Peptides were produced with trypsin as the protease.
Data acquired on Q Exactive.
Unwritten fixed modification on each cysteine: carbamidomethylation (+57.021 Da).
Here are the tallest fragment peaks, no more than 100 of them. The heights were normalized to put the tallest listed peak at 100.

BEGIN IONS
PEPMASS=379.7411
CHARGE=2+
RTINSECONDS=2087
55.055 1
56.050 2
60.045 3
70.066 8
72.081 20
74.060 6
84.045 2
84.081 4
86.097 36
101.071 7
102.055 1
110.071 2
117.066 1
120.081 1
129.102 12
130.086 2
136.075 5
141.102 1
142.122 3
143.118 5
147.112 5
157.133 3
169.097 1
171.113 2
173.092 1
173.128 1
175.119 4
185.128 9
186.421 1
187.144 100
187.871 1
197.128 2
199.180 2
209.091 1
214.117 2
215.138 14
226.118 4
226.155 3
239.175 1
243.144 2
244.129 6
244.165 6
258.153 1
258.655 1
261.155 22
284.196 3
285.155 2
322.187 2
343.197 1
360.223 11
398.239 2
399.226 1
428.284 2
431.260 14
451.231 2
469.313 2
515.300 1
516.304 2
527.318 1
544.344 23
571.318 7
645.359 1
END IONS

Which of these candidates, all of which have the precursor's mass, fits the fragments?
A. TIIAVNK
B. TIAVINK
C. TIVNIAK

Best fit: A
Matched b and y ions per candidate: 6 for A, 4 for B and 3 for C.

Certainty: high, 99%
Peak annotations: imm V = 72.081; a1 = 74.060; imm K-NH3 = 84.081; imm L/I = 86.097; y1-H2O = 129.102; y1-NH3 = 130.086; int. AV-CO = 143.118; y1 = 147.112; int. IA-CO = 157.133; int. AV = 171.113; int. IA = 185.128; a2 = 187.144; b2-H2O = 197.128; int. VN = 214.117; b2 = 215.138; y2-H2O = 243.144; y2-NH3 = 244.129; y2 = 261.155; int. IAV = 284.196; int. AVN = 285.155; y3-NH3 = 343.197; y3 = 360.223; int. IAVN = 398.239; y4 = 431.260; y5-NH3 = 527.318; y5 = 544.344